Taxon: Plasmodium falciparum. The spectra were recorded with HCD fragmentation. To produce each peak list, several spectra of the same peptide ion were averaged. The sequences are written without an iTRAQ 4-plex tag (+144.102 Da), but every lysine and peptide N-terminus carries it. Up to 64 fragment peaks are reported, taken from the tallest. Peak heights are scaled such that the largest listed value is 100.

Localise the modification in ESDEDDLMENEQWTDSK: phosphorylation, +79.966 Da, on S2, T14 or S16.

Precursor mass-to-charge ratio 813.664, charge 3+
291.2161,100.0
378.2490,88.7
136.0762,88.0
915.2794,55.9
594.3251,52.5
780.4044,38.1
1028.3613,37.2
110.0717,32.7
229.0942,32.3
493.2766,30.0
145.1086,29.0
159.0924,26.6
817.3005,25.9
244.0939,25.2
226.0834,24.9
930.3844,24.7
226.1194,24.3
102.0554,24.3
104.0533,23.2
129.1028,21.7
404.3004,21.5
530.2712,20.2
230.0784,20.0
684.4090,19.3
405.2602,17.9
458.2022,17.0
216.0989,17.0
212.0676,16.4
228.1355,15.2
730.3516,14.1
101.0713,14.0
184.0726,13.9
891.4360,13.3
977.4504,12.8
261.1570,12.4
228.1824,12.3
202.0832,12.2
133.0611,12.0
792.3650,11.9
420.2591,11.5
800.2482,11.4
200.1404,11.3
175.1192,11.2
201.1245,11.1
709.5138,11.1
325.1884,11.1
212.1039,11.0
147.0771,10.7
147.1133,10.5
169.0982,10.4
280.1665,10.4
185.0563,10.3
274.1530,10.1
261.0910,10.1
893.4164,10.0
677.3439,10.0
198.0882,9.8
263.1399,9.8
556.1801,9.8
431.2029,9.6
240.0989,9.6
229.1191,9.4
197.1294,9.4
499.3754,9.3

S2 carries the modification: ES(+79.97)DEDDLMENEQWTDSK. The observation of y4 at 594.3251, y5 at 780.4044 and b6 at 915.2794 is consistent with S2 and inconsistent with T14. S2 accounts for y2 at 378.2490, y4 at 594.3251 and b6 at 915.2794, which S16 cannot do.

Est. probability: 99%
Peaks accounted for:
291.22,y1
378.25,y2
915.28,b6
594.33,y4
780.40,y5
1028.36,b7
493.28,y3
145.11,whole tag
159.09,immonium W
817.30,b6-H3PO4
244.09,int EN
226.08,int EN-H2O
930.38,b7-H3PO4
102.06,immonium E
104.05,immonium M
458.20,b3-H3PO4
216.10,int EN-CO
101.07,immonium Q
891.44,y6-NH3
800.25,b5
201.12,int DL-CO
274.15,b1
261.09,int ME
556.18,b3
229.12,int DL